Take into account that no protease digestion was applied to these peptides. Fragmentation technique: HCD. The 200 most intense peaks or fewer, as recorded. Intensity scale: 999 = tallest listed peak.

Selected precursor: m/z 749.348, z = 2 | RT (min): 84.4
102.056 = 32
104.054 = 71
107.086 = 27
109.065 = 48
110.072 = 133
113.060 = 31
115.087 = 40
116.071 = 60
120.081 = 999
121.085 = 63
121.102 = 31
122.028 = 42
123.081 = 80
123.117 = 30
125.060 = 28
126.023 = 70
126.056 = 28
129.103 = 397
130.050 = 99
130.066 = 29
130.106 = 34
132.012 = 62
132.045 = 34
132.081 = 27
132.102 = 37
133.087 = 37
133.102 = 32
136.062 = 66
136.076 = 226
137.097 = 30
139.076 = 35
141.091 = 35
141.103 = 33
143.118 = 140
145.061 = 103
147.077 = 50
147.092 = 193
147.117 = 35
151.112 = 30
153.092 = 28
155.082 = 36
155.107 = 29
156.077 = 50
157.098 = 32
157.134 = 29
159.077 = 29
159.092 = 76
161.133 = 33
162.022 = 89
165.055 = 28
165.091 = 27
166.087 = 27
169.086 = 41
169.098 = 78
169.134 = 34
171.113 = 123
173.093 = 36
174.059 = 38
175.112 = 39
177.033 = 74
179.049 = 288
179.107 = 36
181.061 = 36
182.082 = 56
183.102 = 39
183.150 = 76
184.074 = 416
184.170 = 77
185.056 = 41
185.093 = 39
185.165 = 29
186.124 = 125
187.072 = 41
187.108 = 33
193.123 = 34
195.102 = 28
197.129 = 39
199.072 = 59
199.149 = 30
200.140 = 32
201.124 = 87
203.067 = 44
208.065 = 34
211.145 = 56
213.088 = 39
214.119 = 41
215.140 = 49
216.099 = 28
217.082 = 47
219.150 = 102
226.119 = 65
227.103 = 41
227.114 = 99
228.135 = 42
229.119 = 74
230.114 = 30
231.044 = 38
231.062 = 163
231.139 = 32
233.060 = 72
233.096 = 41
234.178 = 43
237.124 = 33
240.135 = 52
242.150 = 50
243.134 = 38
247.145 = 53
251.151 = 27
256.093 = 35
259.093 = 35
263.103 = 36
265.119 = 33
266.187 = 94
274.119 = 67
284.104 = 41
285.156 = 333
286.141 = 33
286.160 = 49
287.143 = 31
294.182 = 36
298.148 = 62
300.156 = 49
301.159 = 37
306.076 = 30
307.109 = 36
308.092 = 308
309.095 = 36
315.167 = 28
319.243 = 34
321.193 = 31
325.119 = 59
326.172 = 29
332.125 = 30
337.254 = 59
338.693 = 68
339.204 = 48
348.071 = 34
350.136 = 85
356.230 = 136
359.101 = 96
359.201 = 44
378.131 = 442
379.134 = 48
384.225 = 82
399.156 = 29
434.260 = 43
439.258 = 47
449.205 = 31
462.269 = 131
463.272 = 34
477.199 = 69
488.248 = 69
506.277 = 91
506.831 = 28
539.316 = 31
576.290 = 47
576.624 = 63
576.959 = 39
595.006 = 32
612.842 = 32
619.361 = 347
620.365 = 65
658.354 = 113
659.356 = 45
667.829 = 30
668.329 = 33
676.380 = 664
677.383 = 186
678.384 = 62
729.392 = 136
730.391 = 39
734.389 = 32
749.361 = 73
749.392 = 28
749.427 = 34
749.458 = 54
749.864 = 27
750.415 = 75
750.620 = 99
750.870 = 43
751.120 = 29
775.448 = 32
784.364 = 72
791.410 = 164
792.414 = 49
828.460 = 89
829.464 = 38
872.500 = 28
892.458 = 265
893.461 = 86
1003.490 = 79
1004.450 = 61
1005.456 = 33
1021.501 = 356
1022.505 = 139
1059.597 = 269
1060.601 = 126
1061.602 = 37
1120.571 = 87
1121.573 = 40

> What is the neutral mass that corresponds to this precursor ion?
1496.681 Da; that is (m/z − 1.00728) times 2.

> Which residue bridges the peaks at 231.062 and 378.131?
The gap comes to 147.069. The residue that fits is phenylalanine (F), residue mass 147.068.

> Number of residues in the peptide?
The peptide has 13 residues.

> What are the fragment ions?
506.28 is y4; 619.36 is y5; 734.39 is y6; 791.41 is y7; 892.46 is y8; 1021.50 is y9; 1120.57 is y10; 231.06 is b2; 378.13 is b3; 477.20 is b4; 1003.49 is y9-H2O; 203.07 is a2; 350.14 is a3; 449.21 is a4; 286.14 is internal GDI; 102.06 is imm. E; 104.05 is imm. M; 120.08 is imm. F; 121.09 is imm. F 13C; 379.13 is b3 13C; 620.37 is y5 13C; 792.41 is y7 13C; 893.46 is y8 13C; 1022.51 is y9 13C; 1121.57 is y10 13C

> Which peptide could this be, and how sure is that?
DDFVETGDIRTMV [confident]

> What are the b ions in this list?
b2, b3 and b4.

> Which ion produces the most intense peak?
At m/z 120.081 the ion is imm. F, which denotes the immonium ion of phenylalanine.